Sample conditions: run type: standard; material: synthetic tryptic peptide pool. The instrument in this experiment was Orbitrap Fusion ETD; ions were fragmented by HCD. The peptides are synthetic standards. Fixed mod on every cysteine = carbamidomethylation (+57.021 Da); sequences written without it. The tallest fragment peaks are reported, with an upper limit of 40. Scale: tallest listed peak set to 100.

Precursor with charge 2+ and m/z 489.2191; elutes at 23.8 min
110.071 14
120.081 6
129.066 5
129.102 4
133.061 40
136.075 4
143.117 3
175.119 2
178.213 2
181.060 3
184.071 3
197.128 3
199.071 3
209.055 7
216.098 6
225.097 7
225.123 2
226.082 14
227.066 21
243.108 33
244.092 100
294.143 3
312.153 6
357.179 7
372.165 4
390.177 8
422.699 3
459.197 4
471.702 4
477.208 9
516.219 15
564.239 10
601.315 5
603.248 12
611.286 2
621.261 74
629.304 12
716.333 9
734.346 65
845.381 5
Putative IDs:
1. DQLGSSFHS - likely
2. NELGSSFHS - unlikely
Neutral mass: 976.424 Da
Identified fragments for the leading candidate: 244.092 = b2 | 621.261 = y6 | 734.346 = y7 | 243.108 = y2 | 227.066 = b2-NH3 | 110.071 = Imm-H | 226.082 = b2-H2O | 603.248 = y6-H2O | 564.239 = y5 | 477.208 = y4 | 716.333 = y7-H2O | 390.177 = y3 | 225.097 = y2-H2O | 357.179 = b3 | 120.081 = Imm-F | 216.098 = a2 | 845.381 = y8-NH3 | 372.165 = y3-H2O | 459.197 = y4-H2O | 422.699 = y8-H2O++